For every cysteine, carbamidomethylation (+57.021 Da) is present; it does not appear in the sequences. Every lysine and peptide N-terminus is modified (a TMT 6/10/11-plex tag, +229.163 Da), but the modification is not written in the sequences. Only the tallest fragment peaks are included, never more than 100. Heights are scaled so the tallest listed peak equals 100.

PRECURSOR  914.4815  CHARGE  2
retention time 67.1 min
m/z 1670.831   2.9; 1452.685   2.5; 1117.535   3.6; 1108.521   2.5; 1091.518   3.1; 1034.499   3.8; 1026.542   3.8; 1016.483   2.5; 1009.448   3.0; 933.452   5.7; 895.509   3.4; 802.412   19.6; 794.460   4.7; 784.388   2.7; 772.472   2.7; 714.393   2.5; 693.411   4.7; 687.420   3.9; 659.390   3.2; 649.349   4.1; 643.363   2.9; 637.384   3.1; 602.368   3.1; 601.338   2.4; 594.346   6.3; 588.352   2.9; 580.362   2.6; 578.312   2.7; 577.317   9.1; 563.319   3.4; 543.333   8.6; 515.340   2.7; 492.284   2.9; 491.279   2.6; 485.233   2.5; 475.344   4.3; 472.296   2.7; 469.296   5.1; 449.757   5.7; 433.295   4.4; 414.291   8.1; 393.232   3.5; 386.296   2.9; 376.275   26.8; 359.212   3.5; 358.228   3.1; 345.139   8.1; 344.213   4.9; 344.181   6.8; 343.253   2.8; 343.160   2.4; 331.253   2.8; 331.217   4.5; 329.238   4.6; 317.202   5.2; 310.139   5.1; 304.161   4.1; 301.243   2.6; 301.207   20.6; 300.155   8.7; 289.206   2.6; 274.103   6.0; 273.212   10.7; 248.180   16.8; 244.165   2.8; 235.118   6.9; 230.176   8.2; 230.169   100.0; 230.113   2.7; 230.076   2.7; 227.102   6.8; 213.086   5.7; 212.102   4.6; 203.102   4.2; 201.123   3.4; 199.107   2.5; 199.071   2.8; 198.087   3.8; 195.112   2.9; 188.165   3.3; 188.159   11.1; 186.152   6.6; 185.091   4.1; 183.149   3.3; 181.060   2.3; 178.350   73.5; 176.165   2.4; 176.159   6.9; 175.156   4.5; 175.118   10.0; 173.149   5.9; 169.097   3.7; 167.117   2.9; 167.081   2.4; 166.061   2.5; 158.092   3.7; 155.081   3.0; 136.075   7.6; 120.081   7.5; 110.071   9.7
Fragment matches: 230.169 -> intact tag, 273.212 -> a1+, 274.103 -> int(ESG), 301.207 -> b1+, 376.275 -> y1+, 386.296 -> a2+, 414.291 -> b2+, 515.340 -> a3+, 543.333 -> b3+, 577.317 -> y2-NH3+, 594.346 -> y2+, 693.411 -> y3+, 794.460 -> y4+, 802.412 -> b6+, 895.509 -> y5+, 933.452 -> b7+, 1016.483 -> b8-H2O+, 1026.542 -> y6+, 1034.499 -> b8+, 1117.535 -> b9-H2O+, 1452.685 -> b11+
Best hit: ALESGDMTTVW(diox)K
Probability: 90%
Next best: none
Elemental formula: C74[13C]8H132N16[15N]2O26S; Calculated mass: 1826.9490 Da; Explained intensity: 38%; Bonds covered: 9 of 11; Species: Mus musculus

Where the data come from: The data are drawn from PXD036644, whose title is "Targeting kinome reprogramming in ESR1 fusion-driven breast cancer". Species listed for the study: Homo sapiens and Mus musculus. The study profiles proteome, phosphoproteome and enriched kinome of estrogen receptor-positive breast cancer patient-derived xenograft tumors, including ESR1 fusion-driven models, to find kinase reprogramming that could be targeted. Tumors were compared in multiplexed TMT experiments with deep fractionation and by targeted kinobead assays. Sample details: material: patient-derived xenograft tumor; clinical group: ER-positive breast cancer; fraction: 04. Cleavage enzyme: trypsin. Note that the data were acquired on LTQ Orbitrap with HCD fragmentation.